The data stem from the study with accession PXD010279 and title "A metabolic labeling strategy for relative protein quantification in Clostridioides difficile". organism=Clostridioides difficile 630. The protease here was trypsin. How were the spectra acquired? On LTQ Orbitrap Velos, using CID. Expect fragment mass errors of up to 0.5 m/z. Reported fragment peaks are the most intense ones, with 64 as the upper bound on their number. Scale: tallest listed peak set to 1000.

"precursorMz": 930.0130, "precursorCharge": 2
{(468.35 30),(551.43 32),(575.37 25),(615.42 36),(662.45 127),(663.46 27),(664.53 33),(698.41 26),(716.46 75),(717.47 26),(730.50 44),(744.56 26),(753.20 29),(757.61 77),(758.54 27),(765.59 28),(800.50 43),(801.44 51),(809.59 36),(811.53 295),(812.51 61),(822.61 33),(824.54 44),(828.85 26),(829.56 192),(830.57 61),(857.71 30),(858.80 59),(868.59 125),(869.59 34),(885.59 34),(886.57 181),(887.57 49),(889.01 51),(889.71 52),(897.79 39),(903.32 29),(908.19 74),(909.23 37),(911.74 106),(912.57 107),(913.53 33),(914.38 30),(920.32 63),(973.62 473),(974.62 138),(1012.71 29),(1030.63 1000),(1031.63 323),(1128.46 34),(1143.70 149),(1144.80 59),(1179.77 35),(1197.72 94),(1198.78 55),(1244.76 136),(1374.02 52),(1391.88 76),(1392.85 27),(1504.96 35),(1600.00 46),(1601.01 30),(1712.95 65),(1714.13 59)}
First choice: AAVLLM[Oxidation]TLGPDVSSDIIK (prob. 0.99)
Molecular formula: C82H143N19O27S; Calculated mass: 1858.0122 Da; Precursor mass error: -0.4 ppm; Intensity explained: 73%; Backbone bonds with an ion: 10 of 17; Taxon: Clostridioides difficile
Peaks accounted for: 1030.63: y(10), 973.62: y(9), 1031.63: y(10) M+1, 811.53: b(8)-H2O, 829.56: b(8), 886.57: b(9), 1143.70: y(11), 974.62: y(9) M+1, 1244.76: y(12), 662.45: y(6), 868.59: b(9)-H2O, 1197.72: b(12), 1391.88: y(13), 716.46: b(7), 1712.95: b(17), 830.57: b(8) M+1, 1714.13: b(17) M+1, 1144.80: y(11) M+1, 1198.78: b(12) M+1, 887.57: b(9) M+1, 615.42: b(6), 809.59: y(15)^2+, 1179.77: b(12)-H2O, 1504.96: y(14), 869.59: b(9)-H2O M+1, 468.35: b(5), 663.46: y(6) M+1, 1392.85: y(13) M+1, 698.41: b(7)-H2O, 717.47: b(7) M+1, 575.37: y(5)